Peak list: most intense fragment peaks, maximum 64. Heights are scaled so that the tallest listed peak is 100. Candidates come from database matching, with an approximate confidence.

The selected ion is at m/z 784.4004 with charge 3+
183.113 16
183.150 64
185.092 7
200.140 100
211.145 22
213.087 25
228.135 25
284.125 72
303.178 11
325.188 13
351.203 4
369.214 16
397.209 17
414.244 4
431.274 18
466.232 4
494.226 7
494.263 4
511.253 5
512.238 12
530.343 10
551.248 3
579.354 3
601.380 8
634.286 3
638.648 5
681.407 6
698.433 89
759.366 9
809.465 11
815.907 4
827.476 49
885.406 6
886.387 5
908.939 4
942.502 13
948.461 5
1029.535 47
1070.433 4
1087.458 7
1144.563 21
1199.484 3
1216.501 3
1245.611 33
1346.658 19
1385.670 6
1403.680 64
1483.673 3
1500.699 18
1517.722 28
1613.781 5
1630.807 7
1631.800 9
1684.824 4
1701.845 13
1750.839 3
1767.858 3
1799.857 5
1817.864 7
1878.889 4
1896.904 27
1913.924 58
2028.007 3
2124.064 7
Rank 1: NIPIPDALNGTTDSDEPAVKRQ (confidence 99%)
Calculated monoisotopic mass: 2350.1765 Da; Precursor mass error: +1.2 ppm; Explained intensity: 89%; Cleavages seen: 19 of 21; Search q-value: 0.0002; Cleavage: one end was not made by the enzyme; Residues whose order the peaks leave open: N1-I2, R21-Q22
Identified fragments: 200.140 a2; 698.433 y6; 284.125 PDA internal; 183.150 IP-CO internal; 1403.680 y13; 1913.924 y18; 827.476 y7; 1029.535 y9; 1245.611 y11; 1517.722 y14; 1896.904 y18-NH3; 213.087 PD internal; 228.135 b2; 211.145 IP internal; 1144.563 y10; 1346.658 y12; 1500.699 y14-NH3; 431.274 y3; 397.209 IPDA internal; 942.502 y8; 1701.845 y16; 325.188 b3; 303.178 y2; 809.465 y7-H2O; 530.343 y4; 759.366 y14 2+; 1631.800 y15 isotope; 601.380 y5; 2124.064 y20; 185.092 PD-CO internal; 1630.807 y15; 681.407 y6-NH3; 1385.670 y13-H2O; 1799.857 y17-NH3; 511.253 PDALN internal; 1613.781 y15-NH3; 948.461 y18-H2O 2+; 414.244 y7 2+; 815.907 y15 2+; 1684.824 y16-NH3; 494.263 PIPDA internal; 908.939 y17 2+

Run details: Sample from Caenorhabditis elegans. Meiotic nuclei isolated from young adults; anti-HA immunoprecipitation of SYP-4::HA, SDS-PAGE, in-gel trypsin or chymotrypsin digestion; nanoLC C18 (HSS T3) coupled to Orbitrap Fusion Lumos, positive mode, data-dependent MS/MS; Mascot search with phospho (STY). Recorded for this sample: strain: syp-4::ha(ie29); gfp::cosa-1(meIs8); genotype: HA-tagged SYP-4, GFP-tagged COSA-1; material: meiotic nuclei from germline; time: young adult (48 hours after L1); medium: peptone-enriched nematode growth medium with E. coli OP50; treatment: bait: anti-HA antibody (SYP-4::HA); extract: anti-HA immunoprecipitation, in-gel digestion. Proteolysis: chymotrypsin.